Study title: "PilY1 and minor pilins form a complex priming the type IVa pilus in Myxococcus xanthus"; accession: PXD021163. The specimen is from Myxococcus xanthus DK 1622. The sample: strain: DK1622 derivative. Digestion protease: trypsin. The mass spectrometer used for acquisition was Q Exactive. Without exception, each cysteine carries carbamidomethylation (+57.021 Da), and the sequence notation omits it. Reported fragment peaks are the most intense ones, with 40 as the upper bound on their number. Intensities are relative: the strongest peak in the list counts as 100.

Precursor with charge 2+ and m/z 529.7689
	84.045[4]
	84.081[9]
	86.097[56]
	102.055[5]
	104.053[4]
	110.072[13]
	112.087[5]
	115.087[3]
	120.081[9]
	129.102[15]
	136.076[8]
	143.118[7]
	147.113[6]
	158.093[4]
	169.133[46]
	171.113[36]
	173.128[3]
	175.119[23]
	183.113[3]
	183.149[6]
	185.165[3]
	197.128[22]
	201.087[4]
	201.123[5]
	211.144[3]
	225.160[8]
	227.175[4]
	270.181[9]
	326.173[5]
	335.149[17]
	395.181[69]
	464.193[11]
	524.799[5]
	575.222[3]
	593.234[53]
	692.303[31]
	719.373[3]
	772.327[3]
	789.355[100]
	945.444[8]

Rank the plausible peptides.
LGVPVEECR [near certain]

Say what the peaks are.
imm E-H2O = 84.045, imm L/I = 86.097, imm E = 102.055, imm R-NH3 = 112.087, a2+ = 143.118, y1-NH3+ = 158.093, int VP-CO = 169.133, b2+ = 171.113, y1+ = 175.119, int VP = 197.128, b3+ = 270.181, int PVE = 326.173, y2+ = 335.149, y6++ = 395.181, y3+ = 464.193, y4-H2O+ = 575.222, y4+ = 593.234, y5+ = 692.303, y6-NH3+ = 772.327, y6+ = 789.355, y8+ = 945.444

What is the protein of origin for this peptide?
phosphoglycolate phosphatase (MXAN_3057, Q1D7V8), residues 167 to 175.